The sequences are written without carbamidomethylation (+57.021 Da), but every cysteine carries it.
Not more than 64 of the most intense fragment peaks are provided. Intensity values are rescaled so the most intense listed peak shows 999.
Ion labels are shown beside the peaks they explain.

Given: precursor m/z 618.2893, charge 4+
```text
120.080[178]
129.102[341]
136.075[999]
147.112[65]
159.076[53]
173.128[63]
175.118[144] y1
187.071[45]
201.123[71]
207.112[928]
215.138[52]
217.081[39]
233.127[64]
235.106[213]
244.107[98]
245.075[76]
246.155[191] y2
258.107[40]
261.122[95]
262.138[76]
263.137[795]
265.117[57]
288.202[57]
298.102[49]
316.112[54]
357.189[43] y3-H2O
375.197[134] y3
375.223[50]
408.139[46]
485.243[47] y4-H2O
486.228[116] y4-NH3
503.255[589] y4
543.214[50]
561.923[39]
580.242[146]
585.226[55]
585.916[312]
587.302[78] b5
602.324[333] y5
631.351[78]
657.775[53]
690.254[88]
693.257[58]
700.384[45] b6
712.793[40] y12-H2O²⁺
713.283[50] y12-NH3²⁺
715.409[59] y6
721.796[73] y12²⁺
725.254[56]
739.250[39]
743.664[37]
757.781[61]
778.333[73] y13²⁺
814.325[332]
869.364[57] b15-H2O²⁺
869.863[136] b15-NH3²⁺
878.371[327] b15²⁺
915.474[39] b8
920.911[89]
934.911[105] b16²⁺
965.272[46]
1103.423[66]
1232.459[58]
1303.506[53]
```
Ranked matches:
  KLETDISQIQGEMEDIVQEAR and a calcium ion in place of two protons (+37.947 Da), position not fixed by the fragments - 0.90
Neutral mass: 2469.128 Da

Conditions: Sample organism: Mus musculus. Sample details: strain: C57BL/6J; material: quadriceps muscle; extract: multiplexed kinase inhibitor bead enrichment. The proteins were cleaved with trypsin. Instrument: Q Exactive HF (fragmentation by HCD).